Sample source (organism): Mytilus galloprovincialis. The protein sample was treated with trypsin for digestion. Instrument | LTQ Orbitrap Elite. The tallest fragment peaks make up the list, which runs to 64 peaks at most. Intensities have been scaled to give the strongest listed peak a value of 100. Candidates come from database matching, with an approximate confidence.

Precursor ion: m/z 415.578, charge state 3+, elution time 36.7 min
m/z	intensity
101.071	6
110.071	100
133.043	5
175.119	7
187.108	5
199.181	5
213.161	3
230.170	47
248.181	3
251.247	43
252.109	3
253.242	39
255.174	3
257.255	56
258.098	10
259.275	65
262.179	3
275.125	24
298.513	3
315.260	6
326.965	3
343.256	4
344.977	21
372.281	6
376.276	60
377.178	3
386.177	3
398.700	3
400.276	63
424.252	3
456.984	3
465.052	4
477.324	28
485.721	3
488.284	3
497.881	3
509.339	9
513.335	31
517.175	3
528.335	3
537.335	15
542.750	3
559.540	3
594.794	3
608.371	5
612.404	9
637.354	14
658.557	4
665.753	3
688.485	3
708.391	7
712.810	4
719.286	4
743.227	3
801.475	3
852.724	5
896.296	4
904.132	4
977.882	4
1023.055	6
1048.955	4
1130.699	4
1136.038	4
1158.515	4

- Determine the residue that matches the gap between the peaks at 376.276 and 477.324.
  The difference is 101.048, which corresponds to threonine (T), residue mass 101.048.

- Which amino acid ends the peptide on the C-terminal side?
  K, lysine.

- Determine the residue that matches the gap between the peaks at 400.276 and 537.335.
  The step is 137.059; histidine (H) has residue mass 137.059 and matches it.

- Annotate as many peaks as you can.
  y1 +K(+229.16) at 376.276; y2 +T at 477.324; y3 +C(+57.02) at 637.354; y4 +A at 708.391; b1 +(+229.16)-L at 343.256; b2 +G at 400.276; b3 +H at 537.335; b4 +A at 608.371; a1 at 315.260; a2 at 372.281; a3 at 509.339; imm. H at 110.071; imm. C(cam) at 133.043; cleaved tag at 230.170

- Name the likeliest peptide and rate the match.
  - (+229.16)-LGHAC(+57.02)TK(+229.16) (prob. 99%)

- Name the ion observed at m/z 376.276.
  It is y1 at m/z 376.276: the last residue (K), charge 1+.

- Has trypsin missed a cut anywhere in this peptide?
  Missed cleavages: none.

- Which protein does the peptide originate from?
  Uncharacterized protein (MGAL_10B070438, A0A8B6BPA2), residues 124 to 130.

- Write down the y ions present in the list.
  y1, y2, y3 and y4.